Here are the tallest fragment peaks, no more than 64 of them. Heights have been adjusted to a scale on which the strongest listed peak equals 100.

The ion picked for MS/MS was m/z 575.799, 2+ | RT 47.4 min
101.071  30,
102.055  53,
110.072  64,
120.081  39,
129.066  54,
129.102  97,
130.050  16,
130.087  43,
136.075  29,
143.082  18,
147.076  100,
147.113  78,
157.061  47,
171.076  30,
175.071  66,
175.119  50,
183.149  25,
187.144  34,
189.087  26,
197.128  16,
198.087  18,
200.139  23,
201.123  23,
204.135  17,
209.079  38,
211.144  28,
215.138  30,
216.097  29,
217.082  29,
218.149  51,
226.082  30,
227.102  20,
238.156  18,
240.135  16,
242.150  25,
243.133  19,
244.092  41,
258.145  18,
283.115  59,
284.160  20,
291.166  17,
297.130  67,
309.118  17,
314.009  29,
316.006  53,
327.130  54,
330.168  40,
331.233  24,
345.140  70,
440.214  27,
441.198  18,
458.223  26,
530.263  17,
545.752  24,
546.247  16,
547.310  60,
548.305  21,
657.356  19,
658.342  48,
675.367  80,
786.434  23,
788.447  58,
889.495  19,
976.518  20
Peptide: SSSTIQSEIAK
Confidence: confident, 99%
Also possible: nothing close
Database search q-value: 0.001 | Species: Arabidopsis thaliana | Neutral mass: 1149.583 Da | Residues the ladder does not order: S7-E8
Annotation:
147.113	y1 +K
218.149	y2 +A
331.233	y3 +I
547.310	y5 +SE
675.367	y6 +Q
788.447	y7 +I
889.495	y8 +T
976.518	y9 +S
175.071	b2 +SS
129.102	y1-H2O
130.087	y1-NH3
200.139	y2-H2O
201.123	y2-NH3
657.356	y6-H2O
658.342	y6-NH3
157.061	b2-H2O
244.092	b3-H2O
345.140	b4-H2O
458.223	b5-H2O
147.076	a2
330.168	internal-SEI
101.071	immonium Q
102.055	immonium E

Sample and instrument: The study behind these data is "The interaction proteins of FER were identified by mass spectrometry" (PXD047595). organism=Arabidopsis thaliana. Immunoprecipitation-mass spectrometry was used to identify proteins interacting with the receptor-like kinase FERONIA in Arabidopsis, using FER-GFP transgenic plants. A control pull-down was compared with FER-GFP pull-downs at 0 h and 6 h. The protease here was trypsin. For these measurements the instrument was Q Exactive Plus and fragmentation was done by HCD.